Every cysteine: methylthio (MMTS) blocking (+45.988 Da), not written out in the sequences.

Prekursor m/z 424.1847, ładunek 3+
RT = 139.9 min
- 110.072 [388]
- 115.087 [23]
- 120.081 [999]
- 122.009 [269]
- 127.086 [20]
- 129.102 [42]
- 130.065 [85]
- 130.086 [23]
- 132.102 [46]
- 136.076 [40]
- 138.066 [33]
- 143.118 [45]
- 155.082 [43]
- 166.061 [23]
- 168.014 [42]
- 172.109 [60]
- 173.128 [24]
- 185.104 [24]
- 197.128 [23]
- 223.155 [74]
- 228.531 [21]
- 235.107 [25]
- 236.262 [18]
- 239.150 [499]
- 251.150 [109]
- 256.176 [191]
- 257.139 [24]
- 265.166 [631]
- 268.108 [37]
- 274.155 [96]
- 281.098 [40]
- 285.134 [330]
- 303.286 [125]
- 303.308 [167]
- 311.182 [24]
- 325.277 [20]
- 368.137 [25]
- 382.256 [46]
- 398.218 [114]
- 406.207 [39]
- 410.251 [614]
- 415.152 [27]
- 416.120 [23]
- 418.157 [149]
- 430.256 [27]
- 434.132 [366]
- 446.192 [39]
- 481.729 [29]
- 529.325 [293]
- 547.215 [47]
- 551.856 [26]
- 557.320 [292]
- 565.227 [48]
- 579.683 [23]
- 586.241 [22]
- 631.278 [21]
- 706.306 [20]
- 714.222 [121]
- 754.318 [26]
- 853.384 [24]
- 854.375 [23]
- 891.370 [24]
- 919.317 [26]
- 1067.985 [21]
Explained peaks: 110.072: imm H, 120.081: b_2-17(2+), 127.086: int PG-28, 155.082: int PG, 168.014: y_1, 223.155: int HL-28, 239.150: b_2-17, 251.150: int HL, 256.176: b_2, 257.139: int FH-28, 281.098: y_2, 285.134: int FH, 311.182: int RPG, 382.256: a_4, 398.218: int FHL, 410.251: b_4, 418.157: y_3, 434.132: int CFH, 529.325: a_5, 547.215: y_4-18, 557.320: b_5, 565.227: y_4, 586.241: y_9(2+), 714.222: y_5, 853.384: b_7
Candidate: VRPGFCFHLC, probability 0.99
Elemental formula: C56H83N15O11S4; Calculated monoisotopic mass: 1269.5279 Da; Explained intensity: 68%; Bond coverage: 8 of 9; Protein match: ATP-dependent RNA helicase A (Dhx9, O70133); Position in protein: 770-779; Organism: Mus musculus; Precursor neutral mass: 1269.532 Da; Peptide ends: one end was not made by the enzyme; Order not shown by the fragments: P3-G4

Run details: The sample under study is from Mus musculus. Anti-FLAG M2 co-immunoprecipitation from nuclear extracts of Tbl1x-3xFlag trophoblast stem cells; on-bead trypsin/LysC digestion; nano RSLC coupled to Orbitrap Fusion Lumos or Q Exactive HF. Recorded for this sample: strain: TSGFP trophoblast stem cell line; material: trophoblast stem cells; genotype: Tbl1x-3xFlag overexpression; treatment: PD0325901; dose: 3 µM; extract: anti-FLAG co-immunoprecipitation of nuclear extract, on-bead digest; method: Q Exactive HF. The proteins were cleaved with trypsin. MS2 fragmentation method: HCD.